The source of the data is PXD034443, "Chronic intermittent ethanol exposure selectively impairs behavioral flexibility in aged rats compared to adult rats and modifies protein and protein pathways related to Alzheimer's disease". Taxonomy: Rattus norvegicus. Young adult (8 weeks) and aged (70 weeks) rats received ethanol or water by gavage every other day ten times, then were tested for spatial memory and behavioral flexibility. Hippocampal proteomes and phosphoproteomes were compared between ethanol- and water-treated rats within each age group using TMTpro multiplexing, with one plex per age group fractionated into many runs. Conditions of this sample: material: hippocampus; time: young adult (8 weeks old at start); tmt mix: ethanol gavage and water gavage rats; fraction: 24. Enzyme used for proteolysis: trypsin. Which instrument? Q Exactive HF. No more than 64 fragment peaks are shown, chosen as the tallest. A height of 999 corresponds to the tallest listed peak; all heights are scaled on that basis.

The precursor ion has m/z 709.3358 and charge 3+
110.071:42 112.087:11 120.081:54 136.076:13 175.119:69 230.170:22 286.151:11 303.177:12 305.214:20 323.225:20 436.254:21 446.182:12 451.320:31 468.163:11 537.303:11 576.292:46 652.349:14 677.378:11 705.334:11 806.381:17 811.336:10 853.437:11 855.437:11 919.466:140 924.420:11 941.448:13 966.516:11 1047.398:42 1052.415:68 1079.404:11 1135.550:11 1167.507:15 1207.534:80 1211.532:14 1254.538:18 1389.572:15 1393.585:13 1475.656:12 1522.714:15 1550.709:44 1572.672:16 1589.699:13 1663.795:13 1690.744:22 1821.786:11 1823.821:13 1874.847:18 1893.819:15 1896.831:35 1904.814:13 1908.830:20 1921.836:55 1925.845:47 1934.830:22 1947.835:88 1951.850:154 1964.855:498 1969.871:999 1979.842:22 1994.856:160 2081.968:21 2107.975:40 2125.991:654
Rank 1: [TMTpro]-MTNGFSGADLTEIC[Carbamidomethyl]QR and a sodium ion in place of a proton (+21.982 Da), position not fixed by the fragments
Assignment confidence: 90%
Species: Rattus norvegicus
Peaks accounted for:
112.087,immonium R-17
120.081,immonium F
175.119,y(1)
286.151,y(2)-17
303.177,y(2)
305.214,cleaved tag
436.254,b(1)
446.182,y(3)-17
537.303,b(2)
576.292,y(4)
705.334,y(5)
806.381,y(6)
855.437,b(5)
919.466,y(7)
1167.507,y(10)-17
1207.534,b(9)
1254.538,y(11)-17
1475.656,y(13)
1522.714,a(12)
1550.709,b(12)
1572.672,y(14)-17
1589.699,y(14)
1663.795,b(13)
1690.744,y(15)
1823.821,b(14)
2125.991,prec